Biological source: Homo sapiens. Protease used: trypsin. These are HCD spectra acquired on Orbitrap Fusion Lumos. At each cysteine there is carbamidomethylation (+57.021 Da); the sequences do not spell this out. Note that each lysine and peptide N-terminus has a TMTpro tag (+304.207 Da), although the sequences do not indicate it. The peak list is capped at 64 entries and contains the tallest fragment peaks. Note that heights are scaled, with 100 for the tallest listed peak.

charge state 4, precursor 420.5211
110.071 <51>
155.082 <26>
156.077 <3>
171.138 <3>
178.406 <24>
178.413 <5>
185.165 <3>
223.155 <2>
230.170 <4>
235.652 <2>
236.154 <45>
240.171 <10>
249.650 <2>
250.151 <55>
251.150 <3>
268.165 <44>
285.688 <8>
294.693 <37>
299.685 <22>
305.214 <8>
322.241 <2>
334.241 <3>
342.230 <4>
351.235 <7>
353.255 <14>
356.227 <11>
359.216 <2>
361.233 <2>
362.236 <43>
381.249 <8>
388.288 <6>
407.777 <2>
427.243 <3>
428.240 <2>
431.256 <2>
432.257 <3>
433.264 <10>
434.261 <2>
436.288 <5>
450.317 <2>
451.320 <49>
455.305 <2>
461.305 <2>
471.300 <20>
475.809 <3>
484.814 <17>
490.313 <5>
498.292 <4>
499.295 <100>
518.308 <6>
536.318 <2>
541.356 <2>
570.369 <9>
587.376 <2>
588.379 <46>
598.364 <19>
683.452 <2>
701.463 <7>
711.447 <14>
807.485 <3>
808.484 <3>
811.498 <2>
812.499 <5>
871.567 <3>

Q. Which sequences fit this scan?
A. GHVLPGLIHK
Probability correct: 0.99
Alternatives: none found

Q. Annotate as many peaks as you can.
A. 499.295 b2 | 250.151 b2++ | 110.071 imm. H | 451.320 y1 | 588.379 y2 | 268.165 internal-LPG | 362.236 b1 | 294.693 y2++ | 155.082 internal-PG | 299.685 b3++ | 471.300 a2 | 598.364 b3 | 484.814 y6++ | 711.447 b4 | 356.227 b4++ | 433.264 b6++ | 570.369 a3 | 381.249 internal-LPGL | 305.214 whole tag | 351.235 y3++ | 701.463 y3 | 518.308 internal-PGLIH | 436.288 y5++ | 251.150 internal-IH | 334.241 a1 | 871.567 y5 | 683.452 y3-H2O | 541.356 y7++ | 407.777 y4++ | 223.155 internal-IH-CO

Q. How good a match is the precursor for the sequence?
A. The expected m/z is 420.5208, making the error +0.8 ppm.

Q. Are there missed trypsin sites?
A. Count: 0.

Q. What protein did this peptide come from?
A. GDP-L-fucose synthase (GFUS, Q13630), residues 185 to 194.